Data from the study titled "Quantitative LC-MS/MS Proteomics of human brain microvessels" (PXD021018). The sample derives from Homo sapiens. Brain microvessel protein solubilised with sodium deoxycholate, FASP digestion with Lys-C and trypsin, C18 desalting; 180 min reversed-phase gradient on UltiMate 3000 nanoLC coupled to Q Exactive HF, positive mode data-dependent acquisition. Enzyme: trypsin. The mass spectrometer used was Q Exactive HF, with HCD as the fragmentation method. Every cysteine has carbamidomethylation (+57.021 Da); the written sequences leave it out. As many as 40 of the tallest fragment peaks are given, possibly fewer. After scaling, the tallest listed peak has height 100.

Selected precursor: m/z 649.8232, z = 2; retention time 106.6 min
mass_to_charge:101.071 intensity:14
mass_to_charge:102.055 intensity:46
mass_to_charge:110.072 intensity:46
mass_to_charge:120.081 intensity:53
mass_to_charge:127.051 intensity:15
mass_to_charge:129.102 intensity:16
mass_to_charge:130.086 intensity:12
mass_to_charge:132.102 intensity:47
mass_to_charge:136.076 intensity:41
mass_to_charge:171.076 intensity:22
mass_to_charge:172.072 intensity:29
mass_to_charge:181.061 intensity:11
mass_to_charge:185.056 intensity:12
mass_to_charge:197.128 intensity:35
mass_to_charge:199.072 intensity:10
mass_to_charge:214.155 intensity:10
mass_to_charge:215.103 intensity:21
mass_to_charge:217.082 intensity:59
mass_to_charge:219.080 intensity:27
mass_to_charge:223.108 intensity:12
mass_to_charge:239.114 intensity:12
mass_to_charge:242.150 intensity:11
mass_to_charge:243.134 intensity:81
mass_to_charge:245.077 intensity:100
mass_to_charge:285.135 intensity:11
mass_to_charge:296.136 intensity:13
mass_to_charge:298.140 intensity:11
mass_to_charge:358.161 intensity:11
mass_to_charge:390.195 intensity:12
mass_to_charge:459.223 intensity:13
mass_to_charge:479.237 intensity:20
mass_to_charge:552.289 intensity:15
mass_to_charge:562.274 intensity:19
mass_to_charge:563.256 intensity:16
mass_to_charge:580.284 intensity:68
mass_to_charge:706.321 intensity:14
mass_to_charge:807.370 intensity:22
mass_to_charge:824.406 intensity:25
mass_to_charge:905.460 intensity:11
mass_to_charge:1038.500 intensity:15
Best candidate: GNLGHTPFVDEL
Reliability: secure
Modified residues: none | Elemental formula: C58H87N15O19 | Theoretical neutral mass: 1297.6303 Da | Share of listed intensity explained: 69% | Cleavages seen: 6 of 11 | Species: Homo sapiens | Neutral mass: 1297.632 Da
Explained peaks:
mass_to_charge:101.071 intensity:14 ann:n/a
mass_to_charge:102.055 intensity:46 ann:immonium E
mass_to_charge:110.072 intensity:46 ann:immonium H
mass_to_charge:120.081 intensity:53 ann:immonium F
mass_to_charge:127.051 intensity:15 ann:n/a
mass_to_charge:129.102 intensity:16 ann:n/a
mass_to_charge:130.086 intensity:12 ann:n/a
mass_to_charge:132.102 intensity:47 ann:y1
mass_to_charge:136.076 intensity:41 ann:n/a
mass_to_charge:171.076 intensity:22 ann:n/a
mass_to_charge:172.072 intensity:29 ann:b2
mass_to_charge:181.061 intensity:11 ann:n/a
mass_to_charge:185.056 intensity:12 ann:n/a
mass_to_charge:197.128 intensity:35 ann:n/a
mass_to_charge:199.072 intensity:10 ann:n/a
mass_to_charge:214.155 intensity:10 ann:n/a
mass_to_charge:215.103 intensity:21 ann:int VD
mass_to_charge:217.082 intensity:59 ann:int DE-CO
mass_to_charge:219.080 intensity:27 ann:n/a
mass_to_charge:223.108 intensity:12 ann:n/a
mass_to_charge:239.114 intensity:12 ann:int HT
mass_to_charge:242.150 intensity:11 ann:n/a
mass_to_charge:243.134 intensity:81 ann:y2-H2O
mass_to_charge:245.077 intensity:100 ann:int DE
mass_to_charge:285.135 intensity:11 ann:n/a
mass_to_charge:296.136 intensity:13 ann:int GHT
mass_to_charge:298.140 intensity:11 ann:n/a
mass_to_charge:358.161 intensity:11 ann:y3-H2O
mass_to_charge:390.195 intensity:12 ann:n/a
mass_to_charge:459.223 intensity:13 ann:int PFVD
mass_to_charge:479.237 intensity:20 ann:b5
mass_to_charge:552.289 intensity:15 ann:a6
mass_to_charge:562.274 intensity:19 ann:b6-H2O
mass_to_charge:563.256 intensity:16 ann:b6-NH3
mass_to_charge:580.284 intensity:68 ann:b6
mass_to_charge:706.321 intensity:14 ann:n/a
mass_to_charge:807.370 intensity:22 ann:n/a
mass_to_charge:824.406 intensity:25 ann:b8
mass_to_charge:905.460 intensity:11 ann:b9-H2O
mass_to_charge:1038.500 intensity:15 ann:b10